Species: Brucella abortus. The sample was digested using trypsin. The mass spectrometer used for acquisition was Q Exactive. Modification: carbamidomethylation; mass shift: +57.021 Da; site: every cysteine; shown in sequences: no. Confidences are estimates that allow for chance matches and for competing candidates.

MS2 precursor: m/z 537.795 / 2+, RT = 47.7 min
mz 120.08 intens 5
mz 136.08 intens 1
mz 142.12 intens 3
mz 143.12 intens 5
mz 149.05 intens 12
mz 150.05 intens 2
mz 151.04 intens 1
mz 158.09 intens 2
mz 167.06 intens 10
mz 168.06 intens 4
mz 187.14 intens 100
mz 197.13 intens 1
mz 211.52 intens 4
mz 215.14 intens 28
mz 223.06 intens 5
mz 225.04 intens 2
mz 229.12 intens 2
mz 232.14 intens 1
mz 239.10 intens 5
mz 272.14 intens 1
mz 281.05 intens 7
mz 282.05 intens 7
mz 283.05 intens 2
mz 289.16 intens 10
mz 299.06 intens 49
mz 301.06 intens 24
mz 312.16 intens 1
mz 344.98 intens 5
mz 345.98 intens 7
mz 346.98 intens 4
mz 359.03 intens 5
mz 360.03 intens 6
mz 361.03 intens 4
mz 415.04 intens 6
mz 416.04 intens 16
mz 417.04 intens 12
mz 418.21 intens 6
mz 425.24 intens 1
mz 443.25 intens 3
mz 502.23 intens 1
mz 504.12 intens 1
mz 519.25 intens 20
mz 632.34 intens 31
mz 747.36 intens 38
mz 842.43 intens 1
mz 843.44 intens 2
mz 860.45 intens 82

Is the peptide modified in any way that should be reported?
No reportable modification.

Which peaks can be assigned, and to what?
ion	m/z
y1-NH3	158.09
a2	187.14
b2-H2O	197.13
b2	215.14
internal LD	229.12
y2	232.14
y3-NH3	272.14
y3	289.16
y4	418.21
b4-H2O	425.24
b4	443.25
y5-NH3	502.23
y5	519.25
y6	632.34
y7	747.36
y8-H2O	842.43
y8	860.45

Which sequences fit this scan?
TILDLTEGGR (99%)

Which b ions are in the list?
b2 and b4.

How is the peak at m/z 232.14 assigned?
The signal at m/z 232.14 is annotated y2: the last 2 residues (GR), charge 1+.